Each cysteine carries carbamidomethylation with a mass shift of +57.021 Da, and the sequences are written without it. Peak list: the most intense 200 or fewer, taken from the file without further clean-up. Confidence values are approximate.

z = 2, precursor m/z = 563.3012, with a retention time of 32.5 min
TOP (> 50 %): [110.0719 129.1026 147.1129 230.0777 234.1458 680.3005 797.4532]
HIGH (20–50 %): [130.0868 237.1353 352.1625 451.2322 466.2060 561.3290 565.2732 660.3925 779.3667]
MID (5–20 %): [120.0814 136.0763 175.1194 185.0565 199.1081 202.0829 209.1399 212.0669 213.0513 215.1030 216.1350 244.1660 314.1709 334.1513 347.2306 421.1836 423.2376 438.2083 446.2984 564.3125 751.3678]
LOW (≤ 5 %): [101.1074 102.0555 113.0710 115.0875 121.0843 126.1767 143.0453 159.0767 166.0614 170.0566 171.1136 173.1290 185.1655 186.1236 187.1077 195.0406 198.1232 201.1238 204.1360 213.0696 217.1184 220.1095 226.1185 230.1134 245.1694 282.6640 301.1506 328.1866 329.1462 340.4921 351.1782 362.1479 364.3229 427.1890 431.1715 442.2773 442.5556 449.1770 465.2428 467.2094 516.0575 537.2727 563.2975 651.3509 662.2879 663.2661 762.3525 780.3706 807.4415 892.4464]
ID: DNVHVDVLSK (99%)
Mods: none; Chemical formula: C48H80N14O17; Precursor mass error: +4.7 ppm; Precursor neutral mass: 1124.588 Da; Order taken from the database: D1-N2
Fragment matches: y1 +K at 147.1129 | y2 +S at 234.1458 | y3 +L at 347.2306 | y4 +V at 446.2984 | y5 +D at 561.3290 | y6 +V at 660.3925 | y7 +H at 797.4532 | b2 +DN at 230.0777 | b3 +V at 329.1462 | b4 +H at 466.2060 | b5 +V at 565.2732 | b6 +D at 680.3005 | b7 +V at 779.3667 | b8 +L at 892.4464 | y1-H2O at 129.1026 | y1-NH3 at 130.0868 | y2-H2O at 216.1350 | y2-NH3 at 217.1184 | b2-H2O at 212.0669 | b2-NH3 at 213.0513 | b4-NH3 at 449.1770 | b6-H2O at 662.2879 | a2 at 202.0829 | a3 at 301.1506 | a4 at 438.2083 | precursor^2 at 563.2975 | int(LS-CO) at 173.1290 | int(VD-CO) at 187.1077 | int(LS) at 201.1238 | int(VH-CO) at 209.1399 | int(VD) at 215.1030 | int(VH) at 237.1353 | int(VDV) at 314.1709 | int(DVL) at 328.1866 | int(NVH) at 351.1782 | int(HVD) at 352.1625 | int(VHVD) at 451.2322 | imm K at 101.1074 | imm H at 110.0719 | b2-H2O 13C at 213.0696 | b4 13C at 467.2094 | b7 13C at 780.3706

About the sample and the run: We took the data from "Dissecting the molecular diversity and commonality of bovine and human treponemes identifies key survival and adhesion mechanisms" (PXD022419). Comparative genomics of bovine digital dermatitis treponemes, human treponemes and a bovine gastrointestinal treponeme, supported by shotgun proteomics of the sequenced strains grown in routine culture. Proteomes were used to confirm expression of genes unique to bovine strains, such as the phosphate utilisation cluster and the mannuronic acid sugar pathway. Digestion: trypsin. What were the spectra measured on? Q Exactive.